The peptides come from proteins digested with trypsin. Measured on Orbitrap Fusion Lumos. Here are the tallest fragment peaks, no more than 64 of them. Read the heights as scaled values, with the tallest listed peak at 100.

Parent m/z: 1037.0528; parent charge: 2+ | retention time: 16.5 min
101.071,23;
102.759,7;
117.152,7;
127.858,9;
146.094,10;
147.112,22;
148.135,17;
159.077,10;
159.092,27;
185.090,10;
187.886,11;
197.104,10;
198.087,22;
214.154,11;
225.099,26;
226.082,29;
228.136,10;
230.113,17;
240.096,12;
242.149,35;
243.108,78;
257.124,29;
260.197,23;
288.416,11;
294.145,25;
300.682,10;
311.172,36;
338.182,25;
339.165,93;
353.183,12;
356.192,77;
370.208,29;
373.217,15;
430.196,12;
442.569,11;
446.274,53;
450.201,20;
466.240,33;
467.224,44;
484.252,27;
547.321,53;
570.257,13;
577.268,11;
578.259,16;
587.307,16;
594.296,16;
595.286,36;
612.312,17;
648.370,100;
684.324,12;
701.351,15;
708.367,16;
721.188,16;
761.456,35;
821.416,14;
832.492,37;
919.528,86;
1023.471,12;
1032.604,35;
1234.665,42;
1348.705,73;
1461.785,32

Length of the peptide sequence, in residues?
18 residues in total.

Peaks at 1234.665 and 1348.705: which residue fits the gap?
Taking the difference yields 114.040, in agreement with asparagine (N), residue mass 114.043.

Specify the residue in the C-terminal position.
Residue: lysine (K).

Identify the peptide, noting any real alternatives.
QNLQQLNSDISAITTWLK (prob. 99%)

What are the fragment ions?
101.071 -> a1; 147.112 -> y1; 159.077 -> int SA; 159.092 -> immonium W; 214.154 -> int LQ-CO; 225.099 -> b2-H2O; 226.082 -> b2-NH3; 228.136 -> int NL; 242.149 -> int LQ; 243.108 -> b2; 257.124 -> int QQ; 260.197 -> y2; 338.182 -> b3-H2O; 339.165 -> b3-NH3; 356.192 -> b3; 370.208 -> int LQQ; 446.274 -> y3; 466.240 -> b4-H2O; 467.224 -> b4-NH3; 484.252 -> b4; 547.321 -> y4; 594.296 -> b5-H2O; 595.286 -> b5-NH3; 612.312 -> b5; 648.370 -> y5; 708.367 -> b6-NH3; 761.456 -> y6; 821.416 -> b7-H2O; 832.492 -> y7; 919.528 -> y8; 1023.471 -> b9-H2O; 1032.604 -> y9; 1234.665 -> y11; 1348.705 -> y12; 1461.785 -> y13